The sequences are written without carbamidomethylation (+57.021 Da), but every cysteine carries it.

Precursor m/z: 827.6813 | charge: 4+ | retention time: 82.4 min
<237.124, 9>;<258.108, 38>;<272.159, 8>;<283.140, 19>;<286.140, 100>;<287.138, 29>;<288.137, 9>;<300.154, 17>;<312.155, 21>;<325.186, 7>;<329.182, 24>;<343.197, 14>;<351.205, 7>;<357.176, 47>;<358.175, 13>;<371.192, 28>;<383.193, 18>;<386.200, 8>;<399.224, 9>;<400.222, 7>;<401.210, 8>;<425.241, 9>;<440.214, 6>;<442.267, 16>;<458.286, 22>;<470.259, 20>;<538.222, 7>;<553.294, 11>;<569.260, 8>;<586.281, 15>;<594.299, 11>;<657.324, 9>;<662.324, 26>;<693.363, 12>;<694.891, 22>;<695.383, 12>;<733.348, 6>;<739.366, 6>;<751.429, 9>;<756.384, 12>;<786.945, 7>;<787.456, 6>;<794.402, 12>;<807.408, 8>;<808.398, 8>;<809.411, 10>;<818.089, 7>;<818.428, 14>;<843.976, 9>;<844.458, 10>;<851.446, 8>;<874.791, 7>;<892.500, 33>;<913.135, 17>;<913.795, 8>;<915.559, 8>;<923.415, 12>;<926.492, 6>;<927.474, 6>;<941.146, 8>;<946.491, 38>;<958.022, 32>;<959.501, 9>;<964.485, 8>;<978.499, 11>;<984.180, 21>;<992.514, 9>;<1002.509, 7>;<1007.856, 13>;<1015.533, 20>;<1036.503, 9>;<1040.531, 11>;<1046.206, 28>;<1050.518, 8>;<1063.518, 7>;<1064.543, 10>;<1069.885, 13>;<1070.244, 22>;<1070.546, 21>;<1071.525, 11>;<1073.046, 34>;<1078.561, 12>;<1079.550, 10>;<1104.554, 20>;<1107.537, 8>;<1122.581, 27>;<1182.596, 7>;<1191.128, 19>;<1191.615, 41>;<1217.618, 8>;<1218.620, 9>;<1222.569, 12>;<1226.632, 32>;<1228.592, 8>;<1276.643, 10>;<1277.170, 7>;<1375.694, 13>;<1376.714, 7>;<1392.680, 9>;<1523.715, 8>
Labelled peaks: 695.38 -> y12²⁺, 787.46 -> y14²⁺ +AL, 844.46 -> y15²⁺ +N, 1191.62 -> y21²⁺, 818.43 -> y22³⁺ +A, 1276.64 -> y23²⁺ +V, 851.45 -> y23³⁺, 913.14 -> y25³⁺ +NA, 286.14 -> b3 +VAD, 357.18 -> b4 +A, 470.26 -> b5 +L, 756.38 -> b8 +TNA, 926.49 -> b10 +VA, 1392.68 -> b14, 1523.72 -> b15 +M, 325.19 -> y5-NH3²⁺, 1064.54 -> y19-H2O²⁺, 1182.60 -> y21-H2O²⁺, 1218.62 -> y22-NH3²⁺, 553.29 -> b6-H2O, 739.37 -> b8-NH3, 329.18 -> a4, 442.27 -> a5, 258.11 -> internal ADA, 272.16 -> internal ALS, 283.14 -> internal PNA, 300.15 -> internal DAL, 343.20 -> internal ALSA, 371.19 -> internal ADAL, 400.22 -> internal ALTN
What it could be:
1. VADALTNAVAHVDDMPNALSALSDLHAHK[Acetyl]LR (35%)
Neutral mass: 3306.696 Da

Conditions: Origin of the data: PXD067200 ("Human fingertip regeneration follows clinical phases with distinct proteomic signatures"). Sampled organism(s): Homo sapiens. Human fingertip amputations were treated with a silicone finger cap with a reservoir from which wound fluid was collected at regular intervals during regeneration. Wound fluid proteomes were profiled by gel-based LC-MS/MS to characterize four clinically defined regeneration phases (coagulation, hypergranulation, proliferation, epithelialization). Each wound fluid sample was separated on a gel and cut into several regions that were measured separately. Recorded for this sample: material: wound fluid; clinical group: fingertip amputation wound; treatment: silicone finger cap. Proteolysis: trypsin. The instrument in this experiment was Q Exactive HF.